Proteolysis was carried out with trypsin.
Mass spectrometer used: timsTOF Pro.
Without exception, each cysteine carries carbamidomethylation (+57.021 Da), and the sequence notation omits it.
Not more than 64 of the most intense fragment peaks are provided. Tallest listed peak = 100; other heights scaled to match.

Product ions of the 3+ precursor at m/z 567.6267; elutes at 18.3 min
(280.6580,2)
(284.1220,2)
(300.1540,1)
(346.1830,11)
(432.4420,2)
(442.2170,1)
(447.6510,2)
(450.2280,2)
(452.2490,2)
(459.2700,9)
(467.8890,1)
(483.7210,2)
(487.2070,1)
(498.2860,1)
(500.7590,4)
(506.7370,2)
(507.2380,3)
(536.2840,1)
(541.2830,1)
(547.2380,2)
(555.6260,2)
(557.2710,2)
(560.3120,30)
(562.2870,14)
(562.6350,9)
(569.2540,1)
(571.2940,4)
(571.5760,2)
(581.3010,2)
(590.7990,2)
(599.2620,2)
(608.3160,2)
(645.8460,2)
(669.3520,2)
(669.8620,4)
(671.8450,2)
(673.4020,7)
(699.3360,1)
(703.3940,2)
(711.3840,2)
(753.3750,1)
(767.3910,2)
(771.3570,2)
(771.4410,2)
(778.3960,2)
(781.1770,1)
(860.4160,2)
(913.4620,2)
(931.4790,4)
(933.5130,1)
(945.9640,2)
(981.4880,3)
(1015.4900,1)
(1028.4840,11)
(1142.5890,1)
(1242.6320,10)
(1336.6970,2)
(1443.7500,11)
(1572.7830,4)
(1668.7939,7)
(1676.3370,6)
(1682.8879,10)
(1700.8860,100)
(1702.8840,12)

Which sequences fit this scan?
KETKPADEELTLGNR [high, 90%]

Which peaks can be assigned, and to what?
y_5++ 280.6580, int(PAD) 284.1220, y_3 346.1830, b_8++ 450.2280, y_4 459.2700, y_5 560.3120, b_10-H2O++ 562.2870, b_10++ 571.2940, b_12-H2O++ 669.3520, y_12++ 671.8450, y_6 673.4020, b_7-NH3 753.3750, y_14-NH3++ 778.3960, y_8-H2O 913.4620, y_8 931.4790, b_9 1028.4840, b_11 1242.6320, y_13 1443.7500, y_14 1572.7830, precursor 1700.8860